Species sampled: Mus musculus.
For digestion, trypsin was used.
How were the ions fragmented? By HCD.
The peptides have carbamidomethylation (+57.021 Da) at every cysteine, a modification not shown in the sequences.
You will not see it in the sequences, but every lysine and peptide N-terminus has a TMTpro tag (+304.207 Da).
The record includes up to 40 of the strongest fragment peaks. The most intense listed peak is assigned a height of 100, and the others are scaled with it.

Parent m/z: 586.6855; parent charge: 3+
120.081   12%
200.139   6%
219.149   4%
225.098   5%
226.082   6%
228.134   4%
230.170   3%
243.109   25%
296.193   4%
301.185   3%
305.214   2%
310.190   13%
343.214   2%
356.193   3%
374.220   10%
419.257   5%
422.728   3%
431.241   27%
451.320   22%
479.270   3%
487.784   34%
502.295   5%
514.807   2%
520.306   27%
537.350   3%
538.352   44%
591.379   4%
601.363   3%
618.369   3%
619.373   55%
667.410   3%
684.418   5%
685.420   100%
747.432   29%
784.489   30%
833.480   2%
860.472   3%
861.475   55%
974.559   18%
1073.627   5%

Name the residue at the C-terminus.
K, that is, lysine.

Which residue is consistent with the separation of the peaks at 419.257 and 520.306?
Observed difference: 101.049. Matching residue: threonine (T). Residue mass: 101.048.

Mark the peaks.
120.081 Imm-F, 200.139 int. VQ-CO, 228.134 int. VQ, 243.109 int. QN, 305.214 whole tag, 343.214 y3++, 356.193 int. QNL, 419.257 b1, 451.320 y1, 502.295 b2-H2O, 520.306 b2, 538.352 y2, 591.379 a3, 601.363 b3-H2O, 619.373 b3, 667.410 y3-H2O, 685.420 y3, 747.432 b4, 784.489 y4, 833.480 a5, 861.475 b5, 974.559 b6, 1073.627 b7

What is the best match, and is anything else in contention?
1. NTVQNLVFSK (high, 99%)